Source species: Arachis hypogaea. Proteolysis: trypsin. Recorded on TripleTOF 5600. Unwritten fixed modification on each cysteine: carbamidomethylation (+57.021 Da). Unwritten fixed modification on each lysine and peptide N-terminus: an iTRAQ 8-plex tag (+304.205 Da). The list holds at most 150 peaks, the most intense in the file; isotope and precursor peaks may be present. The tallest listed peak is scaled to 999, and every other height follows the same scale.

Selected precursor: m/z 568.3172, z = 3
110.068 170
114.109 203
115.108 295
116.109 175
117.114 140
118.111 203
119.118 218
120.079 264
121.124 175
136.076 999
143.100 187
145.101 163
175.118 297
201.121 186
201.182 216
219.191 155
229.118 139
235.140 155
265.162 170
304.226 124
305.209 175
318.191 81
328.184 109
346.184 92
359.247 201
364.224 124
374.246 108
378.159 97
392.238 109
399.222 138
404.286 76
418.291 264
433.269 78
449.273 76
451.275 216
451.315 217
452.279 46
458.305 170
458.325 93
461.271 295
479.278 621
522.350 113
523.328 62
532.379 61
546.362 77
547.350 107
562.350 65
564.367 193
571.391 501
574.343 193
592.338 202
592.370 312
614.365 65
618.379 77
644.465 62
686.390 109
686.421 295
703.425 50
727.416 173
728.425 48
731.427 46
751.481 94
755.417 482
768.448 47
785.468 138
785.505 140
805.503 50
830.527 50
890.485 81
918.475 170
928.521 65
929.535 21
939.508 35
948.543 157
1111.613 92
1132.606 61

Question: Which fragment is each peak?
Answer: y1 175.118 | y3 359.247 | y4 458.305 | y5 571.391 | y6 686.421 | y7 785.505 | y8 948.543 | y9 1111.613 | b1 392.238 | b2 479.278 | b3 592.370 | b4 755.417 | b5 918.475 | b7 1132.606 | y7-NH3 768.448 | b2-H2O 461.271 | b3-H2O 574.343 | a2 451.275 | a3 564.367 | a5 890.485 | int. SL 201.121 | int. N[+0.9840]L 229.118 | int. VN[+0.9840]L 328.184 | int. YVN[+0.9840] 378.159 | int. N[+0.9840]LVA 399.222 | imm Y 136.076 | cleaved tag 305.209 | reporter ion 114.109 | reporter ion 115.108 | reporter ion 116.109 | reporter ion 117.114 | reporter ion 118.111 | reporter ion 119.118 | a2 isotope 452.279

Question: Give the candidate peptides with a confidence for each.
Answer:
- SSLYYVN[+0.9840]LVAIR | confident, 99%

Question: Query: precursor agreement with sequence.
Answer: The computed m/z is 568.3276; the error is therefore -18.2 ppm.